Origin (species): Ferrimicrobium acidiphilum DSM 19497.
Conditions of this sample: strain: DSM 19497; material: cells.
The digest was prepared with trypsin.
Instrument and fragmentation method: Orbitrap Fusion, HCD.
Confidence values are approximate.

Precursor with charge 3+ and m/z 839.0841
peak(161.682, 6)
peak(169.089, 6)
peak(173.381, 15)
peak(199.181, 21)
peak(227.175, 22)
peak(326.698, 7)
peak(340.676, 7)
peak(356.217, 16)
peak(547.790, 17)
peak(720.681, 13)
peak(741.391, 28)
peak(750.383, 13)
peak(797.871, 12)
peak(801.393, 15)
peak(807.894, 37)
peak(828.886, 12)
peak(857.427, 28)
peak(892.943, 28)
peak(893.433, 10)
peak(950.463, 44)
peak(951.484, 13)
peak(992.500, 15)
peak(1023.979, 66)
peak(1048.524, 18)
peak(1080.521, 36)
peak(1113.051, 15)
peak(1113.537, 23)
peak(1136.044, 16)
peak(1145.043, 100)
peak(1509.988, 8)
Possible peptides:
1. IIELM[Oxidation]DAVDEYIPEPDRPLDR [high, 99%]
PTMs: oxidation on M5; Elemental formula: C110H175N27O38S; Mass error: -0.3 ppm; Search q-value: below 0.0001; From protein: Elongation factor Tu (tuf, A0A0D8FWX0); Position in protein: 190-210; Residues the ladder does not order: E10-I12, P13-R21
Assigned peaks:
a2+: 199.181
b2+: 227.175
b3+: 356.217
y9++: 547.790
y18+++: 720.681
y12++: 750.383
y20+++: 801.393
y13++: 807.894
y14++: 857.427
y15++: 892.943
y16++: 950.463
y17++: 1023.979
y18-CH4SO++: 1048.524
y18++: 1080.521
y19-H2O++: 1136.044
y19++: 1145.043